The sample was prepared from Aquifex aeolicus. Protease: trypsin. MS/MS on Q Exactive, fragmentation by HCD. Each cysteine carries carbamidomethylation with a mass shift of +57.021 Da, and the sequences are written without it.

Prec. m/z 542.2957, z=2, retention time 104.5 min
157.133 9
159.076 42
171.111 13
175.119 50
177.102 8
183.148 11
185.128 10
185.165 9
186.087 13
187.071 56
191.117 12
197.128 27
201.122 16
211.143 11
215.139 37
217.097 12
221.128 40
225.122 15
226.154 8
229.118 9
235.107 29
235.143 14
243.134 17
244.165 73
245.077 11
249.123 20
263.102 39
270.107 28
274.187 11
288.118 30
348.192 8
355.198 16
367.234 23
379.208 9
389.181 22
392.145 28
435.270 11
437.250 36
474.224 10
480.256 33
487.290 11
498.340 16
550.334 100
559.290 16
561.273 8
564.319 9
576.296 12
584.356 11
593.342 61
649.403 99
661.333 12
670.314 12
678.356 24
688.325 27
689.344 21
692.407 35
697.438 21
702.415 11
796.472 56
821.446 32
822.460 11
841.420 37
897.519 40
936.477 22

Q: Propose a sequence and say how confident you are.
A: GETFVLYVR
Est. probability: 99%

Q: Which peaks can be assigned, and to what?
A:
| m/z | ion |
|---|---|
| 159.076 | a2 |
| 175.119 | y1 |
| 187.071 | b2 |
| 270.107 | b3-H2O |
| 274.187 | y2 |
| 288.118 | b3 |
| 348.192 | internal TFV |
| 437.250 | y3 |
| 550.334 | y4 |
| 649.403 | y5 |
| 796.472 | y6 |
| 897.519 | y7 |

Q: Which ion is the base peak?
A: m/z 550.334: y4, the last 4 residues (LYVR), charge 1+.

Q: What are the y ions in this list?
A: y1, y2, y3, y4, y5, y6 and y7.

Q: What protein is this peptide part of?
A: Uncharacterized protein aq_668 (aq_668, O66899), residues 25 to 33.

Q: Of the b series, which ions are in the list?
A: b2 and b3.